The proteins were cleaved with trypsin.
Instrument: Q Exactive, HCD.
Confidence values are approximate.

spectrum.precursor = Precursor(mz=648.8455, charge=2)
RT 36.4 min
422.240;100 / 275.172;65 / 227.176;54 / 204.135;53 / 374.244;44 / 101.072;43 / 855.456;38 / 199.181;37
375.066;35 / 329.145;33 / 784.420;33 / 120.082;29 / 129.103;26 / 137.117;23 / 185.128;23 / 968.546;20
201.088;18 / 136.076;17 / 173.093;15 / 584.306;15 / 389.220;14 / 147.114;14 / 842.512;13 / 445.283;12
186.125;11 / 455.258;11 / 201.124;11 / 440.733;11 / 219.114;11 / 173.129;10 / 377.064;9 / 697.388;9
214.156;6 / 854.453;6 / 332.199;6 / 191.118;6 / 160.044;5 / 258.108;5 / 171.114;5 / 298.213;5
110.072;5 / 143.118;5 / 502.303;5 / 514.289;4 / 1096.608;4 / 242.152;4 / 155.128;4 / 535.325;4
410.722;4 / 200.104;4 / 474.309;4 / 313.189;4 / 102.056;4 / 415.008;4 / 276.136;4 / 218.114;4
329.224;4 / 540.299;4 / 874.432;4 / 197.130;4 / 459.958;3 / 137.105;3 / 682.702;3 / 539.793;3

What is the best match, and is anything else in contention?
{"AEQLASLEAAQR[Label:13C(6)15N(4)]": "almost certain, 99%"}

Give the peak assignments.
Q immonium = 101.072, E immonium = 102.056, a(2) = 173.093, y(1) = 185.128, b(2) = 201.088, y(2) = 313.189, b(3) = 329.145, y(4) = 455.258, y(10)-H2O(2+) = 539.793, y(10)-NH3(2+) = 540.299, y(5) = 584.306, y(6) = 697.388, y(7) = 784.420, y(8) = 855.456, y(9) = 968.546, y(10) = 1096.608

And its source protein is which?
Tight junction protein ZO-3 (TJP3, O95049, Homo sapiens), residues 545 to 556.